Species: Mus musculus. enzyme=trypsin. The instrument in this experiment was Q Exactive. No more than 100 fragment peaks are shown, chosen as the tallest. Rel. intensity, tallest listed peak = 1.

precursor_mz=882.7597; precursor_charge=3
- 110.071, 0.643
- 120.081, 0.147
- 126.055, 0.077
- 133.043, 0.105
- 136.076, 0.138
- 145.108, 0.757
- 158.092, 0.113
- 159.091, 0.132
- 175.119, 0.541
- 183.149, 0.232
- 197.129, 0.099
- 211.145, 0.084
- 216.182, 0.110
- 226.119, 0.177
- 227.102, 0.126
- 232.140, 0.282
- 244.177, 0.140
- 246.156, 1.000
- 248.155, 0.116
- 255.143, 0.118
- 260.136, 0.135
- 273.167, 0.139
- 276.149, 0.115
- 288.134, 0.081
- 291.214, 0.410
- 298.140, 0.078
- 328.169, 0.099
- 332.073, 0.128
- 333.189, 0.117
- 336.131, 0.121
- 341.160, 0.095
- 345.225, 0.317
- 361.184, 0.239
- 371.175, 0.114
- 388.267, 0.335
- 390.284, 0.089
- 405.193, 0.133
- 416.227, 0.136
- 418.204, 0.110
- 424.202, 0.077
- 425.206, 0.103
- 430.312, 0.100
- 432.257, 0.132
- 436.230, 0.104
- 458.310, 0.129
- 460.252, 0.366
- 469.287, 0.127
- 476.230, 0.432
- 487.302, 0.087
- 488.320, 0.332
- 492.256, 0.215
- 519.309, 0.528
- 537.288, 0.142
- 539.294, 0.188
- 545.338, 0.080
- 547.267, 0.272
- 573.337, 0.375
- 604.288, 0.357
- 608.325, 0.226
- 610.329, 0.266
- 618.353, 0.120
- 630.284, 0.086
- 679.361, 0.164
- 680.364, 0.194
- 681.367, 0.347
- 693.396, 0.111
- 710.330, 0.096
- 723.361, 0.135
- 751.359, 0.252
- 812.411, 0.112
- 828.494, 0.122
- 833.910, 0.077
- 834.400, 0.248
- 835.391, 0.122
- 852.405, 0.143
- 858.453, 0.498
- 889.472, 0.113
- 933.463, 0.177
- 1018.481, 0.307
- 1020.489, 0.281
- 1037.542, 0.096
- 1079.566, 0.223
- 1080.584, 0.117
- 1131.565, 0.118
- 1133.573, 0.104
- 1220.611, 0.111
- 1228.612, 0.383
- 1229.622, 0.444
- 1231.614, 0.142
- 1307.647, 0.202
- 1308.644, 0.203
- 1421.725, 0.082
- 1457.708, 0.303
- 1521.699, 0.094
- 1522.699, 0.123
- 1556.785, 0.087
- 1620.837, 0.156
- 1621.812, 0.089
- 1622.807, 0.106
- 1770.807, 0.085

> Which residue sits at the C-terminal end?
Residue: arginine (R).

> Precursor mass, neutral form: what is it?
Using (m/z − 1.00728) × 3, the mass is 2645.257 Da.

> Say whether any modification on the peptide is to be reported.
Yep: an iTRAQ 4-plex tag on the N-terminus and carbamidomethylation on C16.

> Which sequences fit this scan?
{"(itraq4)-MEAAGFTVSGADHPIC(cam)PVMLGDAR": 0.99}

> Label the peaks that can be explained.
110.07 Imm-H | 120.08 Imm-F | 133.04 Imm-C(cam) | 145.11 cleaved tag | 158.09 y1-NH3 | 175.12 y1 | 246.16 y2 | 248.16 a1 | 276.15 b1 | 328.17 int. PVM | 361.18 y3 | 371.18 int. PIC(cam) | 405.19 b2 | 418.20 y4 | 476.23 b3 | 547.27 b4 | 604.29 b5 | 723.36 a6 | 751.36 b6 | 834.40 b7-H2O | 852.41 b7 | 858.45 y8 | 933.46 b8-H2O | 1018.48 y9 | 1020.49 b9-H2O | 1131.57 y10 | 1228.61 y11 | 1229.62 y11 isotope | 1770.81 b16-H2O